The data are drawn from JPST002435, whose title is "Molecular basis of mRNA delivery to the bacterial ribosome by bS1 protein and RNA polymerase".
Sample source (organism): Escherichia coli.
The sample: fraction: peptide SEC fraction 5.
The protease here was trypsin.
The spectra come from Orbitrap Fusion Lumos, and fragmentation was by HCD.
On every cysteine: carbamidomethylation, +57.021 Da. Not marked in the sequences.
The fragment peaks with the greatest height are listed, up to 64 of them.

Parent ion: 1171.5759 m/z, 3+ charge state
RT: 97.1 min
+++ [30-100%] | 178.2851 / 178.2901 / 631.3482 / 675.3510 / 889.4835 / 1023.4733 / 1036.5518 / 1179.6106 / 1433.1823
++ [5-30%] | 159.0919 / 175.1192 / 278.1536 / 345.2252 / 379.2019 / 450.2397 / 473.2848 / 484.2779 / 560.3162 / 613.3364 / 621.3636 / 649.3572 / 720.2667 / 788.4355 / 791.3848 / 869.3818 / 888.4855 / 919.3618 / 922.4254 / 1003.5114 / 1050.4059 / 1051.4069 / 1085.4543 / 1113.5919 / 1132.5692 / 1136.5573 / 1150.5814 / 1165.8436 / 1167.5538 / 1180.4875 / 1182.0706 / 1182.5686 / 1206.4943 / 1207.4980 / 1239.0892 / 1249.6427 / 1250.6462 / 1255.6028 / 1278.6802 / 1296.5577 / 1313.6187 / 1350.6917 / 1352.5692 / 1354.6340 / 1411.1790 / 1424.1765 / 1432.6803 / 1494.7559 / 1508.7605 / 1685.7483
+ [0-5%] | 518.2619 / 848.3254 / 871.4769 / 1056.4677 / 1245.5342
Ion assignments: 159.0919 = W immonium, 278.1536 = y(2), 379.2019 = y(3), 450.2397 = y(4), 518.2619 = b(5)-H2O, 621.3636 = a(6), 631.3482 = b(6)-H2O, 649.3572 = b(6), 675.3510 = y(6), 788.4355 = y(7), 871.4769 = y(8)-H2O, 888.4855 = b(9), 889.4835 = y(8), 1003.5114 = b(10), 1036.5518 = y(9), 1132.5692 = b(11)-H2O, 1150.5814 = b(11), 1179.6106 = y(10), 1182.0706 = y(20) 2+, 1182.5686 = y(20) 2+ 13C, 1255.6028 = y(21) 2+, 1278.6802 = y(11), 1424.1765 = y(25)-NH3 2+, 1432.6803 = y(25) 2+, 1433.1823 = y(25) 2+ 13C, 1494.7559 = y(13)
Match: FSLSTLPAADFPNLDDWQSEVE[Methyl]FTLPQATMK
Certainty: 0.40
Next best: other, probability 0.60
Observed mass: 3511.706 Da